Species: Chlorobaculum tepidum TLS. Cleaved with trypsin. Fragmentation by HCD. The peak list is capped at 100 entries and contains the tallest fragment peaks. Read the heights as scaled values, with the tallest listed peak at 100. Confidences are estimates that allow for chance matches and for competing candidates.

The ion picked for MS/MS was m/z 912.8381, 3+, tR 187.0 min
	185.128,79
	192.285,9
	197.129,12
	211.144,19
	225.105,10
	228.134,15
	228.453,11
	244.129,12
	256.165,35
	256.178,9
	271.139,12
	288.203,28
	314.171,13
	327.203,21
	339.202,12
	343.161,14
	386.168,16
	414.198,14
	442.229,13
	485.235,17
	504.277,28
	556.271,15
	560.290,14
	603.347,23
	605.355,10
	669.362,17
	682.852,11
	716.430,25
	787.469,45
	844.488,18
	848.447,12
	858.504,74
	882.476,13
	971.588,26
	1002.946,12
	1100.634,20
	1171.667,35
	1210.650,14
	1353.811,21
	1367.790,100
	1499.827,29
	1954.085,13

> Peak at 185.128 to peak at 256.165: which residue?
The gap is 71.037, which matches alanine (A), residue mass 71.037.

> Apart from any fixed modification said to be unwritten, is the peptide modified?
Negative.

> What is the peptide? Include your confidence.
IAAAGADVVQVDKMPVAELAALVSEIR
Estimated confidence: confident, 99%

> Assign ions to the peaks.
ion	m/z
b2	185.128
int PV	197.129
int VQ	228.134
y4-NH3++	244.129
b3	256.165
int AAAG	271.139
y2	288.203
int DVV	314.171
b4	327.203
int QVD	343.161
int DVVQ	442.229
y4	504.277
y5	603.347
b8	669.362
y6	716.430
y7	787.469
y8	858.504
y9	971.588
y10	1100.634
y11	1171.667
y13	1367.790

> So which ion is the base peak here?
Peak at m/z 1367.790, assigned y13: the last 13 residues (PVAELAALVSEIR), charge 1+.

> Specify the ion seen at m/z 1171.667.
What appears at m/z 1171.667 is y11, namely the last 11 residues (AELAALVSEIR), charge 1+.

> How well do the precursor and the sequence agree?
Compared with the calculated m/z (912.8370), the error amounts to +1.2 ppm.